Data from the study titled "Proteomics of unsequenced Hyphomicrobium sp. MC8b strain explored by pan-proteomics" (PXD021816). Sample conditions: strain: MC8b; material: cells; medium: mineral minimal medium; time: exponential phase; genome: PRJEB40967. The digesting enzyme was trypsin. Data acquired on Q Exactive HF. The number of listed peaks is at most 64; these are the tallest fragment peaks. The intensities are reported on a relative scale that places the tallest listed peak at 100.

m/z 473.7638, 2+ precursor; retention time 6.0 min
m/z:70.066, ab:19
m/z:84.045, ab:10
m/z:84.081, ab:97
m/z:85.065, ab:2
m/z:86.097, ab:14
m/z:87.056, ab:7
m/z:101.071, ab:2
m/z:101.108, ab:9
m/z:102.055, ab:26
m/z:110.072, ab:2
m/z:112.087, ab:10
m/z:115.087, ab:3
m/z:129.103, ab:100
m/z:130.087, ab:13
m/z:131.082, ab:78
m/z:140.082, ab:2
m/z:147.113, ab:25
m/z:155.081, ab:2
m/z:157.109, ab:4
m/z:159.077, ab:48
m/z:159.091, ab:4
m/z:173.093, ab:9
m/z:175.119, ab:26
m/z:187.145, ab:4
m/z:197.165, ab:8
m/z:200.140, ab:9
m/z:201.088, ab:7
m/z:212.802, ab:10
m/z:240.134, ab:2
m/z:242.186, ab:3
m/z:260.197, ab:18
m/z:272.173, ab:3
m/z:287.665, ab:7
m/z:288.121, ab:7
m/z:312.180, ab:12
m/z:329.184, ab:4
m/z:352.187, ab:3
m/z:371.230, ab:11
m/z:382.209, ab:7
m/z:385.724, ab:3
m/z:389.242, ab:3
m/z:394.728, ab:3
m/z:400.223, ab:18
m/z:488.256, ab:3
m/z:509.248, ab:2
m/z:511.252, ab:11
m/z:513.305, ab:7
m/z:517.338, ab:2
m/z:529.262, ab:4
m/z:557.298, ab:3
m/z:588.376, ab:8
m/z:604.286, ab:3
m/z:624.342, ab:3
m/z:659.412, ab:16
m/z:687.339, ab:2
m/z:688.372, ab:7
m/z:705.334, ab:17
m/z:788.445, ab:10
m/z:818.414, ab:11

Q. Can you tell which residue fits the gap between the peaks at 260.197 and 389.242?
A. The residue mass of glutamate (E) is 129.043, which matches the gap of 129.045.

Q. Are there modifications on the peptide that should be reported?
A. Nope.

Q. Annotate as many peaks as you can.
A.
- 147.113: y1 +K
- 260.197: y2 +I
- 389.242: y3 +E
- 517.338: y4 +K
- 588.376: y5 +A
- 659.412: y6 +A
- 788.445: y7 +E
- 394.728: y7^2
- 159.077: b2 +SA
- 288.121: b3 +E
- 687.339: b7
- 129.103: y1-H2O
- 130.087: y1-NH3
- 242.186: y2-H2O
- 371.230: y3-H2O
- 385.724: y7-H2O^2
- 131.082: a2
- 329.184: internal-AKE
- 400.223: internal-EAAK
- 84.045: imm. E-H2O
- 84.081: imm. K-NH3
- 86.097: imm. L/I
- 101.108: imm. K
- 102.055: imm. E

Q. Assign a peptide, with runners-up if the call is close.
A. SAEAAKEIK
Assignment confidence: 0.99

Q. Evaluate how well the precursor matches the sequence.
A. Using the theoretical m/z of 473.7638, one obtains an error of -0.1 ppm.

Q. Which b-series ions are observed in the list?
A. b2, b3 and b7.